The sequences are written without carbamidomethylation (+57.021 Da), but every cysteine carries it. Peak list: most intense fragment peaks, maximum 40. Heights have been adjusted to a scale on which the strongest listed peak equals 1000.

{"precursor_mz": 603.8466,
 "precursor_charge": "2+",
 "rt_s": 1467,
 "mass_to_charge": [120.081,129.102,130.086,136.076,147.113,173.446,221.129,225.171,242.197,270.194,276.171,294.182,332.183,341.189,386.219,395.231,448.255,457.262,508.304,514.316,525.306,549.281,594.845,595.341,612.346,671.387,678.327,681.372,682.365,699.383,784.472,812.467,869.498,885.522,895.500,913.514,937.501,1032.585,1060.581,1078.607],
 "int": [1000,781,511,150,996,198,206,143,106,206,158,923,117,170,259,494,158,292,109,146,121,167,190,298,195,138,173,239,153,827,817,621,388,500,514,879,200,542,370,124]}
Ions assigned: y(1) (147.113) | y(2) (294.182) | y(3) (395.231) | y(4) (508.304) | y(5) (595.341) | y(6) (682.365) | y(9) (937.501) | b(2) (270.194) | b(5) (525.306) | b(6) (612.346) | b(7) (699.383) | b(8) (812.467) | b(9) (913.514) | b(9)²⁺ (457.262) | b(10) (1060.581) | y(1)-H2O (129.102) | y(1)-NH3 (130.086) | y(2)-H2O (276.171) | y(10)-H2O (1032.585) | b(7)-H2O (681.372) | b(7)-H2O²⁺ (341.189) | b(9)-H2O (895.500) | b(9)-H2O²⁺ (448.255) | a(2) (242.197) | a(7) (671.387) | a(8) (784.472) | a(9) (885.522) | precursor-H2O²⁺ (594.845) | imm(F) (120.081)
Call: RLPGTSSITFK
Match confidence: 99%
Molecular formula: C54H91N15O16
Calculated monoisotopic mass: 1205.6768 Da
Explained intensity: 86%
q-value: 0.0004
From protein: Cysteine desulfurase (nifS, D5RE20)
Residues: 290-300
Observed mass: 1205.679 Da

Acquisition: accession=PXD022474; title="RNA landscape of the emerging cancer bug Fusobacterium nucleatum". The sample was prepared from Fusobacterium nucleatum subsp. nucleatum ATCC 23726. Conditions of this sample: strain: ATCC 23726. Cleaved with trypsin. Tandem mass spectra were obtained on Orbitrap Fusion by means of HCD fragmentation.